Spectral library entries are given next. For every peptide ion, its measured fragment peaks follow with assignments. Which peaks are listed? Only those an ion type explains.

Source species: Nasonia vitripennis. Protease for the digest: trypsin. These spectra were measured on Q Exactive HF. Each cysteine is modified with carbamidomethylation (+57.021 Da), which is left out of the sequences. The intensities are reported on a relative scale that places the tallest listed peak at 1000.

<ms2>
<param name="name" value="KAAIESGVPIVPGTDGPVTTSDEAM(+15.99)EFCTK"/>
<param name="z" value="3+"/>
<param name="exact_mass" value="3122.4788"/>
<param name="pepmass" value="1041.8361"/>
<Mz>248.160 310.212 371.156 408.191 428.178 555.255 684.304 728.428 756.425 816.346 831.331 902.371 966.567 997.933 1020.920 1021.424 1029.933 1037.624 1065.630 1079.473 1146.431 1184.540 1185.037 1233.462 1334.518 1371.572 1435.556 1492.784 1631.686 1688.692 2058.831</Mz>
<height>56 86 187 111 61 87 57 79 735 33 62 86 294 175 70 109 644 78 1000 61 93 29 53 163 202 62 249 80 71 113 77</height>
<annotation>"y2" "int. VPI" "int. PGTD" "y3" "int. PGTDG" "y4" "y5" "a8" "b8" "y14^2" "y6" "y7" "b10" "y19-CH4SO^2" "y19-H2O^2" "y19-NH3^2" "y19^2" "a11" "b11" "y20^2" "y9" "y22^2" "y22^2 M+1" "y10" "y11" "y12-CH4SO" "y12" "b16" "y14" "y15" "y19"</annotation>
</ms2>
Estimated confidence: 99%

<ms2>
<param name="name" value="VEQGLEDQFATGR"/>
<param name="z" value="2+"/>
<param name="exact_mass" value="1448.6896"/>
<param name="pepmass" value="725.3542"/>
<Mz>101.071 102.055 143.118 158.092 171.112 175.119 186.088 201.123 229.118 232.141 240.097 243.133 258.108 282.143 297.118 299.171 300.156 315.129 333.188 357.176 404.225 414.198 428.212 551.295 602.291 611.297 662.325 679.354 794.379 905.408 923.422 1036.509 1093.527 1203.570 1204.564 1221.586</Mz>
<height>292 82 26 41 28 109 110 431 416 229 121 36 90 83 109 123 25 33 322 147 423 135 39 341 465 89 111 392 590 96 966 295 1000 35 299 295</height>
<annotation>"Q immonium" "E immonium" "int. GL-CO" "y1-NH3" "int. GL" "y1" "int. QG" "a2" "b2" "y2" "int. EQ-H2O" "int. LE" "int. EQ" "int. GLE-H2O" "int. EQG-H2O" "int. QGL" "int. GLE" "int. EQG" "y3" "b3" "y4" "b4" "int. EQGL" "y5" "y11-H2O^2" "y11^2" "y6-NH3" "y6" "y7" "y8-H2O" "y8" "y9" "y10" "y11-H2O" "y11-NH3" "y11"</annotation>
</ms2>
Estimated confidence: 99%

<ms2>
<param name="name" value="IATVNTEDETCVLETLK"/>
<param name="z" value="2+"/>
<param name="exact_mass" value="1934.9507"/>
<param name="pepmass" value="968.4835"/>
<Mz>147.112 157.133 173.128 185.128 201.123 215.139 216.098 260.196 268.165 286.176 315.166 361.243 367.234 490.287 603.371 767.858 862.470 959.480 959.969 963.521 1092.559 1207.584 1318.629 1336.631 1437.678 1533.714 1534.701 1551.715 1650.787</Mz>
<height>350 994 365 960 255 151 238 246 933 801 191 395 415 320 439 193 284 263 229 368 284 656 141 536 724 225 424 1000 158</height>
<annotation>"y1" "a2" "int. TV-CO" "b2" "int. TV" "int. TL" "int. NT" "y2" "b3-H2O" "b3" "int. TVN" "y3" "b4-H2O" "y4" "y5" "y13-NH3^2" "y7" "prec-H2O^2" "prec-NH3^2" "y8" "y9" "y10" "y11-H2O" "y11" "y12" "y13-H2O" "y13-NH3" "y13" "y14"</annotation>
</ms2>
Estimated confidence: 99%